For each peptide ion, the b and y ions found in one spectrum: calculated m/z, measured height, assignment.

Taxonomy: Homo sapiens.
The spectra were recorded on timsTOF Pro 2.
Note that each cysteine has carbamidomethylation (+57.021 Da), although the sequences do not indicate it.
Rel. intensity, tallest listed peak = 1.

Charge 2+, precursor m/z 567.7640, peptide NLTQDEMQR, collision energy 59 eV
1020.48 [0.088] "y8", 907.39 [0.922] "y7", 806.35 [0.571] "y6", 701.31 [0.170] "b6", 678.29 [1.000] "y5"
563.26 [0.803] "y4", 434.22 [0.286] "y3", 329.18 [0.248] "b3", 303.18 [0.214] "y2", 228.13 [0.367] "b2"
175.12 [0.388] "y1"

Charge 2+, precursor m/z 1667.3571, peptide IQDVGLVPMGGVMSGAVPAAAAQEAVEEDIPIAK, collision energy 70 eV
1950.02 [0.333] "y20", 1821.96 [0.139] "y18", 1722.89 [0.694] "y17", 1625.84 [0.333] "y16", 1554.80 [0.597] "y15"
1483.76 [0.625] "y14", 1412.73 [0.847] "y13", 1341.69 [0.625] "y12", 1213.63 [0.806] "y11", 1166.62 [0.319] "b12"
1084.59 [0.833] "y10", 1010.53 [0.153] "b10", 953.51 [0.139] "b9", 914.48 [0.319] "y8", 822.47 [0.556] "b8"
785.44 [0.681] "y7", 725.42 [0.639] "b7", 626.35 [0.472] "b6", 541.37 [0.403] "y5", 513.27 [0.625] "b5"
428.29 [1.000] "y4", 357.18 [0.847] "b3", 147.11 [0.931] "y1"

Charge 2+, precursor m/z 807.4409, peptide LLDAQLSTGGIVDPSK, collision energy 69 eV
1500.79 [0.032] "y15", 1387.71 [0.217] "y14", 1283.68 [0.038] "b13", 1272.68 [0.142] "y13", 1201.64 [0.177] "y12"
1168.66 [0.086] "b12", 1073.58 [0.401] "y11", 1069.59 [0.007] "b11", 960.50 [0.614] "y10", 956.50 [0.031] "b10"
899.48 [0.042] "b9", 873.47 [0.389] "y9", 842.46 [0.029] "b8", 772.42 [0.320] "y8", 741.41 [0.028] "b7"
715.40 [0.194] "y7", 658.38 [0.053] "y6", 654.38 [0.062] "b6", 545.29 [0.244] "y5", 541.30 [0.199] "b5"
446.22 [0.341] "y4", 413.24 [0.091] "b4", 342.20 [0.615] "b3", 331.20 [1.000] "y3", 234.14 [0.313] "y2"
227.18 [0.251] "b2"